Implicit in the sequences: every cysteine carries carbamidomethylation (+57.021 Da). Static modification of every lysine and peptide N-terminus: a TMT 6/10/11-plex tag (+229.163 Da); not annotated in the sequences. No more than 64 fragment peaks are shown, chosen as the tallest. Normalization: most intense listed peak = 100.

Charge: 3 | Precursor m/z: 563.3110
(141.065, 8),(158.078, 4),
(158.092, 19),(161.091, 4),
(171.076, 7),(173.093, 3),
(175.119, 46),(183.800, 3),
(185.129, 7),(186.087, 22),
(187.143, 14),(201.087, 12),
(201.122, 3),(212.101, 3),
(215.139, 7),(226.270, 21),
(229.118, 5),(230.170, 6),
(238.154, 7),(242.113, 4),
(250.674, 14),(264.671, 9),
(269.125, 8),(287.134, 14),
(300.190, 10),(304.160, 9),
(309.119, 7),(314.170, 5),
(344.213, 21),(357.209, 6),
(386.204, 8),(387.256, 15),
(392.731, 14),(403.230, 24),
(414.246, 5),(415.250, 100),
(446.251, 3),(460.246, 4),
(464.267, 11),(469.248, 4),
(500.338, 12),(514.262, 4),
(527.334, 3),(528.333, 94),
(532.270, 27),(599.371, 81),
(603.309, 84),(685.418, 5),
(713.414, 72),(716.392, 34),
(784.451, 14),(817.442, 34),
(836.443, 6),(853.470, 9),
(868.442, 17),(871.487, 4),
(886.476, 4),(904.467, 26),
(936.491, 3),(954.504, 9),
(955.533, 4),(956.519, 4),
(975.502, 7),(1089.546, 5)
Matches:
#1 NAIANASTLAEVER	almost certain, 99%
Molecular formula: C68[13C]4H123N20[15N]O25 | Error: +0.5 ppm | Share of listed intensity explained: 80% | Protein match: U2 small nuclear ribonucleoprotein A' (SNRPA1, P09661) | Neutral mass: 1686.911 Da | Stretches of unproven order: none
Interpreted peaks:
(141.065, 8) [n/a],(158.078, 4) [n/a],
(158.092, 19) [y_1-NH3],(161.091, 4) [n/a],
(171.076, 7) [n/a],(173.093, 3) [int. AE-CO],
(175.119, 46) [y_1],(183.800, 3) [n/a],
(185.129, 7) [int. AI],(186.087, 22) [int. AN],
(187.143, 14) [int. TL-CO],(201.087, 12) [int. AE],
(201.122, 3) [int. EV-CO],(212.101, 3) [n/a],
(215.139, 7) [int. TL],(226.270, 21) [n/a],
(229.118, 5) [int. EV],(230.170, 6) [cleaved tag],
(238.154, 7) [n/a],(242.113, 4) [n/a],
(250.674, 14) [n/a],(264.671, 9) [n/a],
(269.125, 8) [n/a],(287.134, 14) [y_2-NH3],
(300.190, 10) [n/a],(304.160, 9) [y_2],
(309.119, 7) [n/a],(314.170, 5) [int. LAE],
(344.213, 21) [b_1],(357.209, 6) [n/a],
(386.204, 8) [y_3-NH3],(387.256, 15) [a_2],
(392.731, 14) [n/a],(403.230, 24) [y_3],
(414.246, 5) [n/a],(415.250, 100) [b_2],
(446.251, 3) [n/a],(460.246, 4) [n/a],
(464.267, 11) [n/a],(469.248, 4) [n/a],
(500.338, 12) [a_3],(514.262, 4) [y_4-H2O],
(527.334, 3) [n/a],(528.333, 94) [b_3],
(532.270, 27) [y_4],(599.371, 81) [b_4],
(603.309, 84) [y_5],(685.418, 5) [a_5],
(713.414, 72) [b_5],(716.392, 34) [y_6],
(784.451, 14) [b_6],(817.442, 34) [y_7],
(836.443, 6) [n/a],(853.470, 9) [b_7-H2O],
(868.442, 17) [n/a],(871.487, 4) [b_7],
(886.476, 4) [n/a],(904.467, 26) [y_8],
(936.491, 3) [n/a],(954.504, 9) [n/a],
(955.533, 4) [n/a],(956.519, 4) [n/a],
(975.502, 7) [y_9],(1089.546, 5) [y_10]

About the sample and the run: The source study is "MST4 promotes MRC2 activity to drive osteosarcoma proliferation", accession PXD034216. The origin of the sample is Homo sapiens. Sample conditions: strain: SaOS-2; material: osteosarcoma cells; tmt mix: MST4 overexpression and empty vector control, three replicates each. Digestion: trypsin. Fragment spectra were generated by HCD and measured on Orbitrap Fusion.